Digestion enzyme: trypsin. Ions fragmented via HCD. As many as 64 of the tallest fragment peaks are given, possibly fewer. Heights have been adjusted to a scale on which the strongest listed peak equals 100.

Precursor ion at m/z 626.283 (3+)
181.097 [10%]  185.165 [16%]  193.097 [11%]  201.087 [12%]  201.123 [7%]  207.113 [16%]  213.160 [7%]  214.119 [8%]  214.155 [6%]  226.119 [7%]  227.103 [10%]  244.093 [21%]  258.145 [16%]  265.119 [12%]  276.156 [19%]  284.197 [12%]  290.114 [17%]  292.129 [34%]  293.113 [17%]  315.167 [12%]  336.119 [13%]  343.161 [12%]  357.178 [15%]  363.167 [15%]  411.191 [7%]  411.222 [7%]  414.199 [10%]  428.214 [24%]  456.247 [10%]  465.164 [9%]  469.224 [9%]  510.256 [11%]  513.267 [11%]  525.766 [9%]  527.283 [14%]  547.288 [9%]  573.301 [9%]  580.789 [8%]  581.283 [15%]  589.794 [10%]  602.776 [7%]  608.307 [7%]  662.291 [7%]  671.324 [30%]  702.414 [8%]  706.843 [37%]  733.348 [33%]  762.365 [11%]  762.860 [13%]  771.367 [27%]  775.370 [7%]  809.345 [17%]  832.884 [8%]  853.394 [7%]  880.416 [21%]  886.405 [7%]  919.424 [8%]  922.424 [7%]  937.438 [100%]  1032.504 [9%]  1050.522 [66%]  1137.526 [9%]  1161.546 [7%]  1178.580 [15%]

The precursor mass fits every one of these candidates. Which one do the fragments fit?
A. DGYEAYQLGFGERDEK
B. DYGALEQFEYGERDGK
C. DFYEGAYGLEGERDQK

Option A: DGYEAYQLGFGERDEK.

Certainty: secure, 99%
Fragment annotation:
201.087	internal-EA
258.145	y2-H2O
265.119	internal-YE-CO
276.156	y2
292.129	internal-YQ
293.113	internal-YE
336.119	b3
363.167	internal-AYQ
465.164	b4
469.224	y8 2+
525.766	y9 2+
547.288	y4
580.789	y10-H2O 2+
581.283	y10-NH3 2+
589.794	y10 2+
671.324	y11 2+
706.843	y12 2+
733.348	y6
762.365	y13-H2O 2+
762.860	y13-H2O 2+ 13C
771.367	y13 2+
880.416	y7
919.424	y8-H2O
937.438	y8
1032.504	y9-H2O
1050.522	y9
1161.546	y10-NH3
1178.580	y10